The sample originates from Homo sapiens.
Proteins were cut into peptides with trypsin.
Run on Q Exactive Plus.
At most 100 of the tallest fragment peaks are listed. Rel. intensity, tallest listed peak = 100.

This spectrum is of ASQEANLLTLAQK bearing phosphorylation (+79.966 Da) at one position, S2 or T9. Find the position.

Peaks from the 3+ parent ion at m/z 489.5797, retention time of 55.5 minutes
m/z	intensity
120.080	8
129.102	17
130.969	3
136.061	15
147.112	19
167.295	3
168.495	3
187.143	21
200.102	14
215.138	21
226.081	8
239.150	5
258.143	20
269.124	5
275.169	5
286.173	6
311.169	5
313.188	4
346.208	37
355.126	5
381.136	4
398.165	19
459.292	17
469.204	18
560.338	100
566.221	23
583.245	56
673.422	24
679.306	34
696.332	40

The modification is placed on S2, which gives AS[+79.9663]QEANLLTLAQK. S2, not T9, is consistent with y5 at 560.338 and y6 at 673.422.

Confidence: secure
Identified fragments: y1 = 147.112 | y2 = 275.169 | y3 = 346.208 | y4 = 459.292 | y5 = 560.338 | y6 = 673.422 | y1-18 = 129.102 | y2-17 = 258.143 | b3-98 = 269.124 | b4-98 = 398.165 | b5-98 = 469.204 | b6-98 = 583.245 | b7-98 = 696.332 | int(LT-28) = 187.143 | int(AQ) = 200.102 | int(LT) = 215.138 | int(TLA) = 286.173 | int(LAQ) = 313.188